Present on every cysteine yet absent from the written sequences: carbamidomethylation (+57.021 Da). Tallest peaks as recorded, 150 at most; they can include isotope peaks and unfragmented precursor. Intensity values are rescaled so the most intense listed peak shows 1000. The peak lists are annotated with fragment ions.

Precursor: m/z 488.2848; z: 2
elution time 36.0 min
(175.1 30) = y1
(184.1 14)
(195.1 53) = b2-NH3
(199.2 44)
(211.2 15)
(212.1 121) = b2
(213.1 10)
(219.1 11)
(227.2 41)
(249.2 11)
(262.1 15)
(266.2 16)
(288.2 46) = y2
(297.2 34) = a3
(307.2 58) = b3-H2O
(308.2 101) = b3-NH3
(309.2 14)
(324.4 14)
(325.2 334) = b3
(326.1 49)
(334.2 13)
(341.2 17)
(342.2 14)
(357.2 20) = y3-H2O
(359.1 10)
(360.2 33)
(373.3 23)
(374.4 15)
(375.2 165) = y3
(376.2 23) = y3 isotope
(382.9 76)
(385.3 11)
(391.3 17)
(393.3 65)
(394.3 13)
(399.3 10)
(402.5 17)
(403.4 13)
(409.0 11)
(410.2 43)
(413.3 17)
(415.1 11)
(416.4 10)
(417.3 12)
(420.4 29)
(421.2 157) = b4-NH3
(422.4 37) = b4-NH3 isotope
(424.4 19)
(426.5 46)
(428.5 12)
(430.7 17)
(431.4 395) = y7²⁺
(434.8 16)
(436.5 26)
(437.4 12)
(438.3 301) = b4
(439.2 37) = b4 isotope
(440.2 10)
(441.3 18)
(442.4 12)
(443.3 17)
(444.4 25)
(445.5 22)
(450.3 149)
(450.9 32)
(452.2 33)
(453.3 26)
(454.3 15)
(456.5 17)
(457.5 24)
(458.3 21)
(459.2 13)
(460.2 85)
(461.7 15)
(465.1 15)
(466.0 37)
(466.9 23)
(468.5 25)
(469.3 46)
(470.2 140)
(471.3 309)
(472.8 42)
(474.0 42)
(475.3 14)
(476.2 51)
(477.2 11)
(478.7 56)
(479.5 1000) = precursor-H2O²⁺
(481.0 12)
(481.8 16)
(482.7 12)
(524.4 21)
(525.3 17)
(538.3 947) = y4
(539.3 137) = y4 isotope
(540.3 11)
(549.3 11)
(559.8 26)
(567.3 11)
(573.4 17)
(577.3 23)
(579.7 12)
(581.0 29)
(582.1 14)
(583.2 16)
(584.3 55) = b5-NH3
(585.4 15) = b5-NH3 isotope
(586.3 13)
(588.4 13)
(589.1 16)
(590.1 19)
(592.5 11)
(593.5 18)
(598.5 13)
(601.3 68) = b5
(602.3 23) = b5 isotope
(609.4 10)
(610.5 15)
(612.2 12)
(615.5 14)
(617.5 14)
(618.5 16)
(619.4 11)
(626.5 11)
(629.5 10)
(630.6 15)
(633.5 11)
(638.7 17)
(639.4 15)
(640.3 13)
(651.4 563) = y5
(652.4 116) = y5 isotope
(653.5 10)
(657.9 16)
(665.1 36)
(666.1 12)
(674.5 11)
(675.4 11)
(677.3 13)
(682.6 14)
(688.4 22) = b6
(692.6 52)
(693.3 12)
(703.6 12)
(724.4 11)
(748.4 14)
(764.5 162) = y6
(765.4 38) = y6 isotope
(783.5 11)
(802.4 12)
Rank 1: NPLIYSLR, probability 0.50 / NPIIYSLR, probability 0.20 / NPILYSLR, probability 0.15 / NPLLYSLR, probability 0.15
Leucine and isoleucine cannot be told apart here.
Precursor neutral mass: 974.555 Da

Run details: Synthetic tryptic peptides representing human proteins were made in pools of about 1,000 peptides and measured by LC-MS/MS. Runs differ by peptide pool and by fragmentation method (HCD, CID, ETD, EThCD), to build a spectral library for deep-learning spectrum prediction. The sample: run type: standard; material: synthetic tryptic peptide pool. These are CID spectra acquired on Orbitrap Fusion ETD. Expect fragment mass errors of up to 0.5 m/z. The peptides are synthetic standards.